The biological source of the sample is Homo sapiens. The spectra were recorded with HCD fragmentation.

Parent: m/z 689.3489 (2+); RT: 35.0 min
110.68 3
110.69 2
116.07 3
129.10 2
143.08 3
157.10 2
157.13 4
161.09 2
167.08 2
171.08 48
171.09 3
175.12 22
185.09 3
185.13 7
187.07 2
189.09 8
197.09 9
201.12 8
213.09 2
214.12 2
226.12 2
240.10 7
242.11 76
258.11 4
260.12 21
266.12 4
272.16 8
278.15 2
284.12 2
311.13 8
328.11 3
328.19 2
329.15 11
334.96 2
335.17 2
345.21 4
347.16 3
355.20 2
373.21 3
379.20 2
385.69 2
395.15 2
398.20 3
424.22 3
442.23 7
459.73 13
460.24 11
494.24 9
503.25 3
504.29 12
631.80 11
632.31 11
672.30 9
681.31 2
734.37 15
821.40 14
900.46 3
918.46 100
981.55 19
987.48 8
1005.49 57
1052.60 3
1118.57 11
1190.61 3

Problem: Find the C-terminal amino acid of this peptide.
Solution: R, arginine.

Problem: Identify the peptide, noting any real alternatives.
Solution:
* STALSPSTETLDR (high)

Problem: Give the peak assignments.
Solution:
157.10 int SP-CO
157.13 int AL-CO
161.09 a2+
167.08 int SP-H2O
171.08 b2-H2O+
175.12 y1+
185.09 int SP
185.13 int AL
189.09 b2+
201.12 int LS
242.11 b3-H2O+
260.12 b3+
272.16 int ALS
345.21 a4+
355.20 b4-H2O+
373.21 b4+
442.23 b5-H2O+
459.73 y8++
460.24 b5+
494.24 y9-H2O++
503.25 y9++
734.37 y6+
821.40 y7+
918.46 y8+
987.48 y9-H2O+
1005.49 y9+
1118.57 y10+